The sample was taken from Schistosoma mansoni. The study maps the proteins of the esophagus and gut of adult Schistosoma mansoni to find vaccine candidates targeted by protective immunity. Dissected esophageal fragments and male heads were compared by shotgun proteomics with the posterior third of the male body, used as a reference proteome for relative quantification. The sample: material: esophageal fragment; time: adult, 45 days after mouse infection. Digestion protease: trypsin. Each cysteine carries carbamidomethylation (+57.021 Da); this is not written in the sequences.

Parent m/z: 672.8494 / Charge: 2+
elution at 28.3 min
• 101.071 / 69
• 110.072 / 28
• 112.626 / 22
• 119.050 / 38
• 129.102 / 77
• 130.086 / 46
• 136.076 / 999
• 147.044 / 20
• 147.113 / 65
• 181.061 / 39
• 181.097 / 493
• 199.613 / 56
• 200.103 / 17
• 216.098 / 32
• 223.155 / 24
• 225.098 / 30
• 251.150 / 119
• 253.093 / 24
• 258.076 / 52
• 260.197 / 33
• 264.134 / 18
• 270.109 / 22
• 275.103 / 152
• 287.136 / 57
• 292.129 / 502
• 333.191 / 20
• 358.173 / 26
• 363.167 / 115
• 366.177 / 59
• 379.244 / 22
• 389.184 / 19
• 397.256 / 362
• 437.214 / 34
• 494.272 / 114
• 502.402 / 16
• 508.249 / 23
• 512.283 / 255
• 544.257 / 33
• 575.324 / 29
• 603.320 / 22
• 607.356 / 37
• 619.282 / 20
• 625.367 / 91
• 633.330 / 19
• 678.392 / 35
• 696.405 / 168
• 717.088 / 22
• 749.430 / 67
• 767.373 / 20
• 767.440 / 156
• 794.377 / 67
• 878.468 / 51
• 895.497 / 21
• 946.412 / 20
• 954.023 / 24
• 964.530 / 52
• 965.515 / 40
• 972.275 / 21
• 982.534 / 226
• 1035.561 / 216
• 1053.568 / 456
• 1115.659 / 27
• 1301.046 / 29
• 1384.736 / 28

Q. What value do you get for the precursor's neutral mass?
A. That works out to 1343.684 Da: (m/z − 1.00728) × 2.

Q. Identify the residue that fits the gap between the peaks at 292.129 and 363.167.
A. Difference 71.038, in line with alanine (A) (residue mass 71.037).

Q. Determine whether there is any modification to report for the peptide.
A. Yes, the following: deamidation on N9.

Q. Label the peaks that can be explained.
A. 101.071 -> imm. Q, 110.072 -> imm. H, 129.102 -> y1-H2O, 130.086 -> y1-NH3, 136.076 -> imm. Y, 147.113 -> y1, 200.103 -> int QA, 216.098 -> int SQ, 223.155 -> int HL-CO, 225.098 -> int N[Deamidated]H-CO, 251.150 -> int HL, 253.093 -> int N[Deamidated]H, 260.197 -> y2, 264.134 -> a2, 275.103 -> b2-NH3, 287.136 -> int QAS, 292.129 -> b2, 358.173 -> int ASQA, 363.167 -> b3, 366.177 -> int LN[Deamidated]H, 379.244 -> y3-H2O, 397.256 -> y3, 437.214 -> int ALN[Deamidated]H, 494.272 -> y4-H2O, 512.283 -> y4, 625.367 -> y5, 696.405 -> y6, 767.440 -> y7, 878.468 -> y8-NH3, 895.497 -> y8, 964.530 -> y9-H2O, 982.534 -> y9, 1035.561 -> y10-H2O, 1053.568 -> y10

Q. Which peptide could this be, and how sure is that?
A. YQASQAALN[Deamidated]HLK (99%)

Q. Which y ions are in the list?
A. y1, y2, y3, y4, y5, y6, y7, y8, y9 and y10.

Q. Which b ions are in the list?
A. b2 and b3.

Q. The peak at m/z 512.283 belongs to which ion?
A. The peak at m/z 512.283 is assigned to y4, which represents the last 4 residues (NHLK), charge 1+.